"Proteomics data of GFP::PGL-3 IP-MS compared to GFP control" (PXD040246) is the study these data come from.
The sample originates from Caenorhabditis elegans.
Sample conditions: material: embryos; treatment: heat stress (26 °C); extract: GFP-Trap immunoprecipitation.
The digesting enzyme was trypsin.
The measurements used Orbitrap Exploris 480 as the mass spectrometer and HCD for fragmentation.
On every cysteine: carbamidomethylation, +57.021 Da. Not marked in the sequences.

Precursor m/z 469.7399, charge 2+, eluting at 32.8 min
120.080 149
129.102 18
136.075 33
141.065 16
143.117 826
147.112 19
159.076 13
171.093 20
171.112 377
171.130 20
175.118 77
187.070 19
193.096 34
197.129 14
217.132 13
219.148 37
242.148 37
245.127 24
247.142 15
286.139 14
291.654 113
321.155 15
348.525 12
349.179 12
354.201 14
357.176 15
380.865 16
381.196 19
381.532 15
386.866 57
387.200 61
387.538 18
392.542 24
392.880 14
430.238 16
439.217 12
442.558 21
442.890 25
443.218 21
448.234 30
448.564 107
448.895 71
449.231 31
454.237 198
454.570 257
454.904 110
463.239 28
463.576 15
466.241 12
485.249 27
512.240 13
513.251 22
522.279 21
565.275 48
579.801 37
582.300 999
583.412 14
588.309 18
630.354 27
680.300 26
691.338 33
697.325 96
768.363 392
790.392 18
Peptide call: AVADPFYR
Reliability: 99%
Monoisotopic mass: 937.4658 Da
Share of listed intensity explained: 67%
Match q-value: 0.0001
Protein match: Eukaryotic translation initiation factor 5 (C37C3.2, Q22918)
Location: 8-15
Protein's organism: Caenorhabditis elegans
Neutral mass: 937.465 Da
Residues whose order the peaks leave open: A1-V2, F6-Y7
Annotated peaks: 120.080 immonium F, 136.075 immonium Y, 143.117 a2, 159.076 internal AD-CO, 171.112 b2, 175.118 y1, 187.070 internal AD, 217.132 internal PF-CO, 242.148 b3, 245.127 internal PF, 286.139 internal VAD, 291.654 y4^2+, 321.155 y2-NH3, 357.176 b4, 485.249 y3, 565.275 y4-NH3, 582.300 y4, 680.300 y5-NH3, 697.325 y5, 768.363 y6